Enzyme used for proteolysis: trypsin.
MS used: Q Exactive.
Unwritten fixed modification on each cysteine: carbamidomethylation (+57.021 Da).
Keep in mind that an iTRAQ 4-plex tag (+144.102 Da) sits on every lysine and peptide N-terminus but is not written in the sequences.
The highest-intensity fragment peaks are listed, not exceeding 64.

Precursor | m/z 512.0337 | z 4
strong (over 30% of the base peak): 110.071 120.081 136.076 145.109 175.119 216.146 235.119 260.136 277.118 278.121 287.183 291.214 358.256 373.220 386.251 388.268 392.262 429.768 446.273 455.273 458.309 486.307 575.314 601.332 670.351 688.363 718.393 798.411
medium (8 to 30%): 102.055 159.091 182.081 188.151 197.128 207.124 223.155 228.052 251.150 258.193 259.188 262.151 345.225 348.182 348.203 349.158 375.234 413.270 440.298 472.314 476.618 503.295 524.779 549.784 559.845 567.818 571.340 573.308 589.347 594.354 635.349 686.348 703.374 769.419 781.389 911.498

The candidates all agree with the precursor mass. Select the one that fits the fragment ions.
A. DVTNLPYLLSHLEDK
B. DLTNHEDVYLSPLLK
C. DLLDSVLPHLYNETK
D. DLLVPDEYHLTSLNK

The answer is DLLDSVLPHLYNETK, option C.

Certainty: 99%
Peak annotations: 136.076 immonium Y, 291.214 y1, 601.332 b4, 486.307 b3, 373.220 b2, 458.309 a3, 670.351 b5-18, 392.262 y2, 110.071 immonium H, 145.109 tag ion, 688.363 b5, 798.411 y5, 260.136 b1, 911.498 y6, 102.055 immonium E, 348.203 int(LPH), 573.308 y8(2+), 524.779 y7(2+), 769.419 b6-18, 375.234 y2-17, 635.349 y4, 567.818 b9(2+), 781.389 y5-17, 345.225 a2, 503.295 y3-18